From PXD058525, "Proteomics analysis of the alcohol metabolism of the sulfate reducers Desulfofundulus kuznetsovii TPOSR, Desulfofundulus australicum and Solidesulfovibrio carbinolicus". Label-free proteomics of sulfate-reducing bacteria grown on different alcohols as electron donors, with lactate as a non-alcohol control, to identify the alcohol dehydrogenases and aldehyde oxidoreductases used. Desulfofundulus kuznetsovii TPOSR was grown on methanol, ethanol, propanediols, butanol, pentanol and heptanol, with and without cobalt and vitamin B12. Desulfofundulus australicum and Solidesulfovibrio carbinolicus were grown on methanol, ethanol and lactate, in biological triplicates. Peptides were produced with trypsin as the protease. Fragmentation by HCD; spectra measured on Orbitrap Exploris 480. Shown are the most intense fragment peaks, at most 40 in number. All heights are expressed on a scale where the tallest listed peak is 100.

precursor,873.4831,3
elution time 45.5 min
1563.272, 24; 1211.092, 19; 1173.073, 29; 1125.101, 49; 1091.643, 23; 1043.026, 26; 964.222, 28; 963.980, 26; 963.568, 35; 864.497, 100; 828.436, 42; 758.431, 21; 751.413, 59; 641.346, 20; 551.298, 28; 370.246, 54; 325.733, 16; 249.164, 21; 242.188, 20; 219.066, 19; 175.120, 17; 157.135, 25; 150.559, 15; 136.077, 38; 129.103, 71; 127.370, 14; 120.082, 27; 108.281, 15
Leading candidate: LKQPQYKPMNVAEQVISLFAGTR - highly likely, 90%
Molecular formula: C118H192N32O33S; Monoisotopic mass: 2617.4050 Da; Precursor error: +8.6 ppm; Matched intensity: 56%; Protein: ATP synthase subunit alpha (atpA, A0A4P6HP40); Protein positions: 420-442; Residues whose order the peaks leave open: L1-K2, P4-Y6, K7-Q14, S17-L18, F19-T22
Peak labels: F immonium (120.082); Y immonium (136.077); y1 (175.120); b2 (242.188); b3 (370.246); y5 (551.298); y7 (751.413); b6 (758.431); b14++ (828.436); y8 (864.497); y9 (963.568); y20++ (1125.101)